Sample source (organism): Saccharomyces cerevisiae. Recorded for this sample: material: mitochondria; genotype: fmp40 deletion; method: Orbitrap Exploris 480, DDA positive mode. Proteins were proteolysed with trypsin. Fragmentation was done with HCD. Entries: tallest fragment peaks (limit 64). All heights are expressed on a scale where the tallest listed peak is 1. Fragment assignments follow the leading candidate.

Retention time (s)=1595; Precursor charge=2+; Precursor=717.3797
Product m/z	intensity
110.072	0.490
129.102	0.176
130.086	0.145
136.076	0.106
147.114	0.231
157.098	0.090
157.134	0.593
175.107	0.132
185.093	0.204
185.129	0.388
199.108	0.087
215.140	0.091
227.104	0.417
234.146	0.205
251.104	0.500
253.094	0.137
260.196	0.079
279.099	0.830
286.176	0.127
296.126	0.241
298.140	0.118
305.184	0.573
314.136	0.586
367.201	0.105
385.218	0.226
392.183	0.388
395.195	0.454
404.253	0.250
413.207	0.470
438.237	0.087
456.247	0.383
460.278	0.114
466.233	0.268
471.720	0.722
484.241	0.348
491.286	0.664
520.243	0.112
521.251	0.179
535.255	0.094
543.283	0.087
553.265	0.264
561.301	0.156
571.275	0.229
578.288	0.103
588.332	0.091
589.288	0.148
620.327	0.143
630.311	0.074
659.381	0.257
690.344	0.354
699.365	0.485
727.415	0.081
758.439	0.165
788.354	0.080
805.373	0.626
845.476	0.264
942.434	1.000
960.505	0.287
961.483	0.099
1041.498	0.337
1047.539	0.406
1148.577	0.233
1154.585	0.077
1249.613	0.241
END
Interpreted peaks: y1+ (147.114); y2+ (260.196); y4+ (460.278); y5+ (588.332); y6+ (659.381); y7+ (758.439); y8+ (845.476); y9+ (960.505); y10+ (1047.539); y11+ (1148.577); y12+ (1249.613); b2+ (185.129); b3+ (286.176); b6+ (589.288); y1-H2O+ (129.102); y1-NH3+ (130.086); b5-H2O+ (456.247); b6-H2O+ (571.275); a2+ (157.134)
Peptide candidates:
* AITTSN(deam)SVAQAELK [99%]
Modified residues: deamidation on N6
Share of listed intensity explained: 26%
Backbone bonds with an ion: 11 of 13
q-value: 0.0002
From protein: Large ribosomal subunit protein bL17m (MRPL8, P22353)
Taxon: Saccharomyces cerevisiae